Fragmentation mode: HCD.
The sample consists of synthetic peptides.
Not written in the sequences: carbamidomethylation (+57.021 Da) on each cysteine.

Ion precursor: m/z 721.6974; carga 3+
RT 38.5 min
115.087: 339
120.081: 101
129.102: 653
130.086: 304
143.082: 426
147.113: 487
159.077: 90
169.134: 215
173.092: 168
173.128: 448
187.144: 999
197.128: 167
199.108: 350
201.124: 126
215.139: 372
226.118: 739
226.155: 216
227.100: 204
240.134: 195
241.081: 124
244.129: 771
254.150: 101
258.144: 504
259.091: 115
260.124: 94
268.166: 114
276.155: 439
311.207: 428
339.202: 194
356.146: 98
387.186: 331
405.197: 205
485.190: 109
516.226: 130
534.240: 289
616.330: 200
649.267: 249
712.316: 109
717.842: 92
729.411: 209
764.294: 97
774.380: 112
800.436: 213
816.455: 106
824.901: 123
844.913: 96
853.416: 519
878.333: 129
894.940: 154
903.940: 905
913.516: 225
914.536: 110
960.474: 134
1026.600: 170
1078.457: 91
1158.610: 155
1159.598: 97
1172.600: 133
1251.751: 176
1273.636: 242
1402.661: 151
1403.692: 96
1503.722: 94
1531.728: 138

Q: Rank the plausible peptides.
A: AATITGTLSRISLNDDEEEK
Match probability: 0.99
Alternative assignments: n/a

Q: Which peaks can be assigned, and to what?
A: y1 147.113, y2 276.155, y3 405.197, y4 534.240, y5 649.267, y6 764.294, y7 878.333, y9 1078.457, y12++ 717.842, y13++ 774.380, y14++ 824.901, y15++ 853.416, y16++ 903.940, y17++ 960.474, b2 143.082, b3 244.129, b7 616.330, b8 729.411, y1-H2O 129.102, y1-NH3 130.086, y2-H2O 258.144, y3-H2O 387.186, y4-H2O 516.226, y16-H2O++ 894.940, b3-H2O 226.118, b4-H2O 339.202, a2 115.087, int. TG 159.077, int. AT 173.092, int. LS-CO 173.128, int. TI-CO 187.144, int. TI-H2O 197.128, int. LS 201.124, int. TI 215.139, int. EE-H2O 241.081, int. EE 259.091, int. TGT 260.124